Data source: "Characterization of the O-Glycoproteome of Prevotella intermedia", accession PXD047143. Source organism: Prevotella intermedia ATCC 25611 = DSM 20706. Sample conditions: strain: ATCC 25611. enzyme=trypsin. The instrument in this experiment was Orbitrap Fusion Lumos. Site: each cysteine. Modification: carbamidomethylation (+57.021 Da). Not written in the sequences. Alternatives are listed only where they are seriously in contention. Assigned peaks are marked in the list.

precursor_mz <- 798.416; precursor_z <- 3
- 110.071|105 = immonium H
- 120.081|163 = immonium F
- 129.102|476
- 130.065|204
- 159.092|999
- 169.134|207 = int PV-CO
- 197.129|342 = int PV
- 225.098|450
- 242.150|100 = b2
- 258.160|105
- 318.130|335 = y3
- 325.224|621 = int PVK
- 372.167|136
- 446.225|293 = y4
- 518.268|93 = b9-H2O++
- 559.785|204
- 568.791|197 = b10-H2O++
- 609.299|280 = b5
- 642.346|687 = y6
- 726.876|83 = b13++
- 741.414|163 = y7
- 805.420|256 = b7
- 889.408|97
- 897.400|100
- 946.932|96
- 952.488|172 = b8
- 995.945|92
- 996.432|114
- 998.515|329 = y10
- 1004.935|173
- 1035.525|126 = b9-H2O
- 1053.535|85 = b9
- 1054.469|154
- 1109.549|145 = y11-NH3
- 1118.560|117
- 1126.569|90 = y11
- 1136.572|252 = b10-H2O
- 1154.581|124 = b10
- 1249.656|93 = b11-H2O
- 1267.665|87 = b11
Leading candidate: LQEHTPVFTTIQGAEVPVKPSD [99%]
Mods: none
Elemental formula: C107H169N27O35
Explained intensity: 61%
Protein: Chain-length determining protein (CTM59_02890, A0A2M8TM95)
Location: 296-317
Taxon: Prevotella intermedia
Neutral mass: 2392.226 Da
Cleavage: one end was not made by the enzyme
Order taken from the database: L1-Q2, E3-T5, P6-V7, A14-E15, P17-V18, P20-D22